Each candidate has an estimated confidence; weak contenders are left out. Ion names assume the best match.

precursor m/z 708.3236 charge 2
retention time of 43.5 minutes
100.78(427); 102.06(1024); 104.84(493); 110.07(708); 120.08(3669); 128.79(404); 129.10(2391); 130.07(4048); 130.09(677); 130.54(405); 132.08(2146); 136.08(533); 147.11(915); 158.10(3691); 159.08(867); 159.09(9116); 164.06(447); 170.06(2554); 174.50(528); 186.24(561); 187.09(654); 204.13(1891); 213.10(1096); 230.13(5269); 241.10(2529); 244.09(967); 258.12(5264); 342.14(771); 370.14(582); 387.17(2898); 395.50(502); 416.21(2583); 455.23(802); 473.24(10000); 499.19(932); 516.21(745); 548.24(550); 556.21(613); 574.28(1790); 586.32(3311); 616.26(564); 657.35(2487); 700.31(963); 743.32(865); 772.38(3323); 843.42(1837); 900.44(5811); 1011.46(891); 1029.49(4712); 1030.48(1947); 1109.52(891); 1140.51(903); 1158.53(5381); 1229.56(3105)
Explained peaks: 102.06 immonium E; 129.10 y1-H2O; 130.09 y1-NH3; 147.11 y1; 159.09 immonium W; 204.13 y2; 230.13 a2; 244.09 internal GAD; 258.12 b2; 387.17 b3; 416.21 y4; 455.23 y5-H2O; 473.24 y5; 516.21 b4; 586.32 y6; 657.35 y7; 772.38 y8; 843.42 y9; 900.44 y10; 1011.46 y11-H2O; 1029.49 y11; 1140.51 y12-H2O; 1158.53 y12; 1229.56 y13
Candidate: WAEEGADALGPDGK
Assignment confidence: confident
Modifications: none; Explained intensity: 68%; Source protein: Ketohexokinase (KHK, P50053); Residues: 225-238

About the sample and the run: Taxonomy: Homo sapiens. The sample: method: Q Exactive, LC-MS/MS. Ion dissociation was performed by HCD.